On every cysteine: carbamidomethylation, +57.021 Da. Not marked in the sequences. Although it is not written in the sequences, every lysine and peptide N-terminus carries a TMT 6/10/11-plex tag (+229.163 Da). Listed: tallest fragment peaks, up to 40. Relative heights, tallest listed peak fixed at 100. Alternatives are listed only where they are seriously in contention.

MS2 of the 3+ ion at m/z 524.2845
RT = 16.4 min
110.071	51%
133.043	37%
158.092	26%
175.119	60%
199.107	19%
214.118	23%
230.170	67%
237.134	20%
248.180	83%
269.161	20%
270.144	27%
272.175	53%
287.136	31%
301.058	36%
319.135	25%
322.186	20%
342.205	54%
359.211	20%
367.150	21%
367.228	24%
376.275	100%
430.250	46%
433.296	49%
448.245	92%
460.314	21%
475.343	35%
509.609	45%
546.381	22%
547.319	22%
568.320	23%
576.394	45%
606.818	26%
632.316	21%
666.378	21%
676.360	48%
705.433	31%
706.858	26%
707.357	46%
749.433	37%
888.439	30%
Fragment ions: 158.092: y1-17; 175.119: y1; 230.170: tag ion; 342.205: b4^2+; 359.211: b1; 430.250: b2; 448.245: b6^2+; 547.319: y5; 606.818: y11^2+; 666.378: b4-17; 676.360: y6; 888.439: y8
Peptide: EAPRPDETLTGR
Estimated probability: 0.99
PTMs: only the fixed ones
Monoisotopic mass: 1569.8314 Da
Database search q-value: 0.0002
Protein: Uncharacterized protein (DQK91_00615, A0A6P1ZKJ1)
Protein positions: 35-46
Stretches of unproven order: P3-R4, P5-D6, T8-G11

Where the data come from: The sample was obtained from Oceanidesulfovibrio marinus. Sample conditions: run type: fraction series; strain: CS1; material: cells. Protease used: trypsin. Instrument used: Q Exactive Plus. Fragmentation used: HCD.